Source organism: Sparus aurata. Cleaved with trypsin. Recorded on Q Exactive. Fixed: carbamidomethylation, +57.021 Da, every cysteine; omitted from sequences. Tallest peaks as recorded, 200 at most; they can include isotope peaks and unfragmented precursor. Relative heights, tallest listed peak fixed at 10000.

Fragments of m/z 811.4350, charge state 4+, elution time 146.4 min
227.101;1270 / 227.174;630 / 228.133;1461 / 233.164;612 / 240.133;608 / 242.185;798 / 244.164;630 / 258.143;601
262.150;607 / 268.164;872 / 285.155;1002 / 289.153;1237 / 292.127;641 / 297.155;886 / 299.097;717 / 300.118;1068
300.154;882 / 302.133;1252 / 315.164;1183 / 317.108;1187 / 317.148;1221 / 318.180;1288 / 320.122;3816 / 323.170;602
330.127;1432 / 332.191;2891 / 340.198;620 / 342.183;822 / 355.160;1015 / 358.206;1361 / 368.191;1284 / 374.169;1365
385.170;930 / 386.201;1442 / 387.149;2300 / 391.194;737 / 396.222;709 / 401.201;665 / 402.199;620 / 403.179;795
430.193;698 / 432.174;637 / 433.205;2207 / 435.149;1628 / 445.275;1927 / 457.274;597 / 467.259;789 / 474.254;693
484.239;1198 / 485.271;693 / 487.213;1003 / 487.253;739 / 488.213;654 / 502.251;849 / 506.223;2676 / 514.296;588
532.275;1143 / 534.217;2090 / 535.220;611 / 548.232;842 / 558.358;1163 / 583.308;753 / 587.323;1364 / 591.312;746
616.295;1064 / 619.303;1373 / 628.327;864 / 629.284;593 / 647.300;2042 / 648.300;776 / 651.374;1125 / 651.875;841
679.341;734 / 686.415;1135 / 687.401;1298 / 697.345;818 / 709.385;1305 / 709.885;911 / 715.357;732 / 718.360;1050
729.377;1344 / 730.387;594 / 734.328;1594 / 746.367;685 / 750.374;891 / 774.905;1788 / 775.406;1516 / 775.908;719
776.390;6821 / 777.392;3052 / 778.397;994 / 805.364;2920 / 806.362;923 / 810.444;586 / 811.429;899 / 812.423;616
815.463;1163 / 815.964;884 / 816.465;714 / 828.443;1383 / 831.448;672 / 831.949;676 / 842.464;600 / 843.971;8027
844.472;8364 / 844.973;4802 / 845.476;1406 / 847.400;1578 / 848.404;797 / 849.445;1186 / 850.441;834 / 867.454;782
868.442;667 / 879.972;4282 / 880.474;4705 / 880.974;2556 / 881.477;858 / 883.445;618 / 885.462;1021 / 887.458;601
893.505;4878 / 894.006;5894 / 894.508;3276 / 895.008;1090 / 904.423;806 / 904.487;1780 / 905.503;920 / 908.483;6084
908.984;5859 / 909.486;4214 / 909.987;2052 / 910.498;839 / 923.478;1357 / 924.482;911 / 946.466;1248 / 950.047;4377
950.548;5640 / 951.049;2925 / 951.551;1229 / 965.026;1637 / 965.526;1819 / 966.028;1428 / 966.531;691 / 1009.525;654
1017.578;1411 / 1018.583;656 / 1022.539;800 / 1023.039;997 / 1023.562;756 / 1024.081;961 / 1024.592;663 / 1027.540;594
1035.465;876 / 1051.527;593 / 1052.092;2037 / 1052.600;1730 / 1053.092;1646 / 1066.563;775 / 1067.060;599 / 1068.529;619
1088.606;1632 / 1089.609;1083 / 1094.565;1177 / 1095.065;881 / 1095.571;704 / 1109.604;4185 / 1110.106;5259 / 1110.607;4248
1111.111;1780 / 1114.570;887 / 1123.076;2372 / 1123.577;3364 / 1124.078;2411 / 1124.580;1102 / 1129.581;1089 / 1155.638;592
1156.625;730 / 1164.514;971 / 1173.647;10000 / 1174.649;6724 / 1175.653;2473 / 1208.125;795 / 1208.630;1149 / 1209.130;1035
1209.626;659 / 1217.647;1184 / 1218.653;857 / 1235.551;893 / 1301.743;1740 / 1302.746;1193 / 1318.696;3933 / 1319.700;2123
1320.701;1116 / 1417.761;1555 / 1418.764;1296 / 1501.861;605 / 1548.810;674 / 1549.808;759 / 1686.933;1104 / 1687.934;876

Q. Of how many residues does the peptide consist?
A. Its length is 33 residues.

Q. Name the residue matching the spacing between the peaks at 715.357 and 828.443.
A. The gap comes to 113.086. The residue that fits is leucine or isoleucine (L/I), residue mass 113.084.

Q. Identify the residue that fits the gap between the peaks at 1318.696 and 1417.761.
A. Measured gap 99.065 versus residue mass 99.068: a match to valine (V).

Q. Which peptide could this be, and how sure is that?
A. SISDVVNIGIGGSDLGPLMVTEALKPYSAGGPK, 0.90

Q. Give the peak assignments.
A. 244.16 (y2+) | 358.21 (y4+) | 679.34 (y7+) | 776.39 (y8+) | 904.49 (y9+) | 1088.61 (y11+) | 1217.65 (y12+) | 1318.70 (y13+) | 1417.76 (y14+) | 709.39 (y14++) | 1548.81 (y15+) | 774.91 (y15++) | 831.45 (y16++) | 879.97 (y17++) | 908.48 (y18++) | 965.03 (y19++) | 1022.54 (y20++) | 1094.57 (y22++) | 1123.08 (y23++) | 1208.13 (y25++) | 403.18 (b4+) | 502.25 (b5+) | 715.36 (b7+) | 828.44 (b8+) | 885.46 (b9+) | 340.20 (y4-H2O+) | 887.46 (y9-NH3+) | 1114.57 (y23-NH3++) | 385.17 (b4-H2O+) | 484.24 (b5-H2O+) | 583.31 (b6-H2O+) | 697.35 (b7-H2O+) | 867.45 (b9-H2O+) | 868.44 (b9-NH3+) | 474.25 (a5+) | 811.43 (precursor++++) | 228.13 (GIG internal) | 268.16 (LGP internal) | 285.16 (NIG internal) | 302.13 (SDV internal) | 315.16 (IGGS internal) | 317.11 (GGSD internal) | 342.18 (PLM internal) | 401.20 (SDVV internal) | 709.89 (y14++ 13C) | 775.41 (y15++ 13C) | 775.91 (y15++ 13C2) | 777.39 (y8+ 13C) | 778.40 (y8+ 13C2) | 831.95 (y16++ 13C) | 880.47 (y17++ 13C) | 880.97 (y17++ 13C2) | 881.48 (y17++ 13C3) | 908.98 (y18++ 13C) | 909.49 (y18++ 13C2) | 909.99 (y18++ 13C3) | 965.53 (y19++ 13C) | 966.03 (y19++ 13C2) | 966.53 (y19++ 13C3) | 1023.04 (y20++ 13C) | 1089.61 (y11+ 13C) | 1095.07 (y22++ 13C) | 1095.57 (y22++ 13C2) | 1123.58 (y23++ 13C) | 1124.08 (y23++ 13C2) | 1124.58 (y23++ 13C3) | 1208.63 (y25++ 13C) | 1209.13 (y25++ 13C2) | 1209.63 (y25++ 13C3) | 1218.65 (y12+ 13C) | 1319.70 (y13+ 13C) | 1320.70 (y13+ 13C2) | 1418.76 (y14+ 13C) | 1549.81 (y15+ 13C)
Probable second peptide in the scan: DVDGFLVGGASLKPEFIEIINAK/3 at m/z 811.44, with 330.13 (b3+) | 332.19 (y3+) | 387.15 (b4+) | 445.28 (y4+) | 534.22 (b5+) | 558.36 (y5+) | 647.30 (b6+) | 687.40 (y6+) | 746.37 (b7+) | 1173.65 (y10+) | 1301.74 (y11+) | 1501.86 (y13+) | 1686.93 (y16+)